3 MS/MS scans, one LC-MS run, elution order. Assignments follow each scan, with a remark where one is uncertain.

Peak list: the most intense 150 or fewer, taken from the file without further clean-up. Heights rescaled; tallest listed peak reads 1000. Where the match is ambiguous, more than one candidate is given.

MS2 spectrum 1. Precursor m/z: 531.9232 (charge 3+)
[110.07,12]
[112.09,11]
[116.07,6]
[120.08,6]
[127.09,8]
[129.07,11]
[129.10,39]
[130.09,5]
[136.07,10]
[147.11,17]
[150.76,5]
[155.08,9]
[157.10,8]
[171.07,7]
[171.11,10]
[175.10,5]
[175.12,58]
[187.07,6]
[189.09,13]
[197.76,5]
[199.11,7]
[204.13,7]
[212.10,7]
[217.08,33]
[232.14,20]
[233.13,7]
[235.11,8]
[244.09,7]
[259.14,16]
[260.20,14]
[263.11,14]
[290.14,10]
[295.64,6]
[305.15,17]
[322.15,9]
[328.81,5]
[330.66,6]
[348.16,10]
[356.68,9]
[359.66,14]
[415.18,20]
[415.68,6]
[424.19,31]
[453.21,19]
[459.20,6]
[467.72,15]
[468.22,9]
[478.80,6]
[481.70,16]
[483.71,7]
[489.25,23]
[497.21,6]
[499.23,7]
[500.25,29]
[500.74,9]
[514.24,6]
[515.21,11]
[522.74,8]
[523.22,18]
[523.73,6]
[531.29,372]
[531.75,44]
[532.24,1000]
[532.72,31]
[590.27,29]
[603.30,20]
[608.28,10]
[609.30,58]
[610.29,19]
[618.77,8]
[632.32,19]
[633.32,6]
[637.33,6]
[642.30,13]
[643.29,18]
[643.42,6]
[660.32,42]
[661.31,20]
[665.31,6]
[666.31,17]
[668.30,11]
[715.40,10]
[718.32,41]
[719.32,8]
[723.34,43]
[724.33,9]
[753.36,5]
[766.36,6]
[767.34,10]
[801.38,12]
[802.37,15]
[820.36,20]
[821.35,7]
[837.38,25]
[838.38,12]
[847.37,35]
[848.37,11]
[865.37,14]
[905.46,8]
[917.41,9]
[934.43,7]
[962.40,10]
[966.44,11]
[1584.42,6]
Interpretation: RFGQNGPNGGPN[Ammonia-loss]GPGGK (70%)
Observed mass: 1592.748 Da
Labelled peaks: Imm-R-NH3 = 112.09 | Imm-F = 120.08 | y(1)-H2O = 129.10 | y(1)-NH3 = 130.09 | y(1) = 147.11 | y(2) = 204.13 | internal GGP = 212.10 | y(7)++ = 305.15 | b(6)-NH3++ = 322.15 | b(6)++ = 330.66 | y(11)-NH3++ = 459.20 | y(11)++ = 467.72 | y(11)++ iso1 = 468.22 | b(4) = 489.25 | b(12)++ = 590.27 | b(5) = 603.30 | y(7) = 609.30 | b(13)++ = 618.77 | a(6) = 632.32 | b(6)-H2O = 642.30 | b(6)-NH3 = 643.29 | b(6) = 660.32 | y(8) = 666.31 | y(9) = 723.34 | b(16)++ = 724.33 | y(10)-NH3 = 820.36 | y(10) = 837.38 | y(11)-NH3 = 917.41 | y(11) = 934.43

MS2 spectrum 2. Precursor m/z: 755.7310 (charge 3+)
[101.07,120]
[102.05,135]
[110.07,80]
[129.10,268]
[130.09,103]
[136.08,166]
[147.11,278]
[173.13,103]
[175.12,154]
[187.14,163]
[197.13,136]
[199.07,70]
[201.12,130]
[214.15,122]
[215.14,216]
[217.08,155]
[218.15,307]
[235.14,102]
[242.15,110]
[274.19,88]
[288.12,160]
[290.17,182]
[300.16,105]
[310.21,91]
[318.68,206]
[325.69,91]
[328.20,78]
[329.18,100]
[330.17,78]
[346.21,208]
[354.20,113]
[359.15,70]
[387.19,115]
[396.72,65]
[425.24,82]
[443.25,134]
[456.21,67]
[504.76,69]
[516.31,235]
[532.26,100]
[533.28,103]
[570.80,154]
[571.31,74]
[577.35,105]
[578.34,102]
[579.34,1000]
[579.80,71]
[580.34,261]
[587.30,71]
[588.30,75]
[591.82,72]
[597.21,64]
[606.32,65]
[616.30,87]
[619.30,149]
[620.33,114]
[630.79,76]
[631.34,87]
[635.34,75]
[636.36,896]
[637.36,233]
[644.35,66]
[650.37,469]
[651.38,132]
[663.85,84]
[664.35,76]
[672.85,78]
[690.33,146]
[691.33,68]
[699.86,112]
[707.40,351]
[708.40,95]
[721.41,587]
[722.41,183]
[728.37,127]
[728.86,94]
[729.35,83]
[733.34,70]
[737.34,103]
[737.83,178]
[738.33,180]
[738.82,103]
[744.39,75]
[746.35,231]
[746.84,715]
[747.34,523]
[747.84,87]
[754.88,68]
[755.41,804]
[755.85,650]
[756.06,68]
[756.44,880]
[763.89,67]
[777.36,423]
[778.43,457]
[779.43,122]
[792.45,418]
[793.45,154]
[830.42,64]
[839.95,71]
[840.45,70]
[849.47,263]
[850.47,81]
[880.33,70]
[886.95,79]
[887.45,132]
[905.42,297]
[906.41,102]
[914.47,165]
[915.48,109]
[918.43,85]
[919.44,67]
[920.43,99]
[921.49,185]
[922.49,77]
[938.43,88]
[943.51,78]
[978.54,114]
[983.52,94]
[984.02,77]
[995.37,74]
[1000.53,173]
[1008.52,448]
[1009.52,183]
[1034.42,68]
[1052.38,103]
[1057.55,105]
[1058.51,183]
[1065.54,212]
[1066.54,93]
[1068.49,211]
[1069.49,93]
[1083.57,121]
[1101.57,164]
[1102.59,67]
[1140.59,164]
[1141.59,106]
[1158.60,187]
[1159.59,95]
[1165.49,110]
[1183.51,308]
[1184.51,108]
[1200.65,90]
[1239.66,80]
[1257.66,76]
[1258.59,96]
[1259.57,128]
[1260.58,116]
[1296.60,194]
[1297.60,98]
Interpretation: ADLSSLK[Carbamidomethyl]DLGTVSEAAAPAHVR (65%) or ADLSSLKD[Carbamidomethyl]LGTVSEAAAPAHVR (5%)
Observed mass: 2264.171 Da
Labelled peaks, assuming the first: Imm-E = 102.05 | Imm-H = 110.07 | y(1) = 175.12 | y(2) = 274.19 | internal SEA = 288.12 | y(5)++ = 290.17 | b(3) = 300.16 | y(6)++ = 325.69 | b(4) = 387.19 | y(8)++ = 396.72 | b(5)-H2O = 456.21 | y(10)++ = 504.76 | b(11)-H2O++ = 570.80 | b(11)-H2O++ iso1 = 571.31 | y(5) = 579.34 | b(11)++ = 579.80 | y(5) iso1 = 580.34 | b(6) = 587.30 | b(12)-H2O++ = 620.33 | y(6) = 650.37 | y(6) iso1 = 651.38 | b(13)-H2O++ = 663.85 | b(13)-H2O++ iso1 = 664.35 | b(13)++ = 672.85 | y(7) = 721.41 | y(7) iso1 = 722.41 | b(14)-H2O++ = 728.37 | b(14)-NH3++ = 728.86 | b(15)-H2O++ = 763.89 | y(8) = 792.45 | y(8) iso1 = 793.45 | y(16)++ = 839.95 | y(16)++ iso1 = 840.45 | b(8) = 887.45 | y(9) = 921.49 | y(9) iso1 = 922.49 | y(19)++ = 983.52 | y(19)++ iso1 = 984.02 | b(9) = 1000.53 | y(10) = 1008.52 | y(10) iso1 = 1009.52 | b(10) = 1057.55 | b(11)-H2O = 1140.59 | b(11)-H2O iso1 = 1141.59 | b(11) = 1158.60 | b(12)-H2O = 1239.66 | b(12) = 1257.66

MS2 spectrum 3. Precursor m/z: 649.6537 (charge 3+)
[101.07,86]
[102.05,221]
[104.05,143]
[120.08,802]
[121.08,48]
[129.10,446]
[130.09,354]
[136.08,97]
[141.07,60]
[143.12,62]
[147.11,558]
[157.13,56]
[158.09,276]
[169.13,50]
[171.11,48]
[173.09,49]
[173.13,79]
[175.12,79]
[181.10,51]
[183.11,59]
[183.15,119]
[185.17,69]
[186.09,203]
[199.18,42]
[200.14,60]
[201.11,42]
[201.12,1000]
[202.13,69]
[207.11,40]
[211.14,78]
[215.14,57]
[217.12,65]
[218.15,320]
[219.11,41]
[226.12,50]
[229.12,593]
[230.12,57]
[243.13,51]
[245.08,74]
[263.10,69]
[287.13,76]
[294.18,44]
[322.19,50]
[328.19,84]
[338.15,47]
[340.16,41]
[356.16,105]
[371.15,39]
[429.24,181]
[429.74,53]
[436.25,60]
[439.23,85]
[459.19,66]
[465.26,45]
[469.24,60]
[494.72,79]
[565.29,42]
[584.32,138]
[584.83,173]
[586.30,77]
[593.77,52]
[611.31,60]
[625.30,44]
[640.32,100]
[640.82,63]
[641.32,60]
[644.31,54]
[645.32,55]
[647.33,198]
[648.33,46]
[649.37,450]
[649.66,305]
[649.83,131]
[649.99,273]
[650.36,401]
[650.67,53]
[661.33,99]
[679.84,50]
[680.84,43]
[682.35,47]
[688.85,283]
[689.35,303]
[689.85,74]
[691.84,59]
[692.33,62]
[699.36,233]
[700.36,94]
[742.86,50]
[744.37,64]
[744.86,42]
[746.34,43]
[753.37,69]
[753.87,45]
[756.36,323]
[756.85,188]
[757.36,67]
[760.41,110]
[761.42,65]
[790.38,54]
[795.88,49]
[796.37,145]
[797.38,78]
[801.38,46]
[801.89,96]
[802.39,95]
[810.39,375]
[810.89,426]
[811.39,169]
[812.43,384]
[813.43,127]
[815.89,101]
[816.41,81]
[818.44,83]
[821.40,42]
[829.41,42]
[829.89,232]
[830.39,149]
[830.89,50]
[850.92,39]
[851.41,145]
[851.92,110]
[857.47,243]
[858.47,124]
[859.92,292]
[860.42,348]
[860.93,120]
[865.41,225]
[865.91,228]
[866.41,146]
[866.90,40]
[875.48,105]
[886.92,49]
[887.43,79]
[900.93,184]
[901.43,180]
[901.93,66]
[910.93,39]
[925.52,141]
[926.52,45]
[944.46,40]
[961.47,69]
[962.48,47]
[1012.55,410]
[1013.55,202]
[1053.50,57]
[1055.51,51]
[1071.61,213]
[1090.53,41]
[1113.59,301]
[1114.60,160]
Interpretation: no peptide assigned
Observed mass: 1945.939 Da

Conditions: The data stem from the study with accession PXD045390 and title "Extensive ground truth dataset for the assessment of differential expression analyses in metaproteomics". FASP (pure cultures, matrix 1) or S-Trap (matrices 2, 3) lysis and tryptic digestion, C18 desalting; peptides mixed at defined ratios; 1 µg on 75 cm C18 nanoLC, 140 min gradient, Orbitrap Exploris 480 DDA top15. The peptides come from proteins digested with trypsin. Instrument: Orbitrap Exploris 480, HCD.